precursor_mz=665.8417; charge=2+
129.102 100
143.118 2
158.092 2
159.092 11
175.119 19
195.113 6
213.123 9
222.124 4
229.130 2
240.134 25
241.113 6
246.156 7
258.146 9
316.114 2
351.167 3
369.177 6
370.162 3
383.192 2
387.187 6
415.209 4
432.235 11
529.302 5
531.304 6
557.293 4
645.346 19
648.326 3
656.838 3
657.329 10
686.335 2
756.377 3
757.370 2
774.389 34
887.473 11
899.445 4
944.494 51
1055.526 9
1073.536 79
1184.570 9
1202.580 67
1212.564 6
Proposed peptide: KEEGIENVWAR
How sure: 0.99
Not ruled out: none found
Modified residues: none | Precursor mass error: +0.9 ppm | Matched intensity: 74% | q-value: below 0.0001 | Species: Fervidobacterium pennivorans | Cleavage: one end was not made by the enzyme | Order not fixed by the main ion series: none
Explained peaks: 158.092 y1-17, 159.092 imm W, 175.119 y1, 229.130 y2-17, 240.134 b2-18, 246.156 y2, 258.146 b2, 316.114 EEG internal, 369.177 b3-18, 370.162 b3-17, 387.187 b3, 415.209 y3-17, 432.235 y3, 531.304 y4, 557.293 b5, 645.346 y5, 656.838 precursor-18(2+), 657.329 precursor-17(2+), 686.335 b6, 756.377 y6-18, 757.370 y6-17, 774.389 y6, 887.473 y7, 899.445 b8, 944.494 y8, 1055.526 y9-18, 1073.536 y9, 1184.570 y10-18, 1202.580 y10

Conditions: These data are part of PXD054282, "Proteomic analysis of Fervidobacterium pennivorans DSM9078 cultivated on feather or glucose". The sample analysed here came from Fervidobacterium pennivorans DSM 9078. Sample conditions: strain: DSM 9078; genome: CP003260. The protein sample was treated with trypsin for digestion. Acquisition was done on Orbitrap Exploris 480.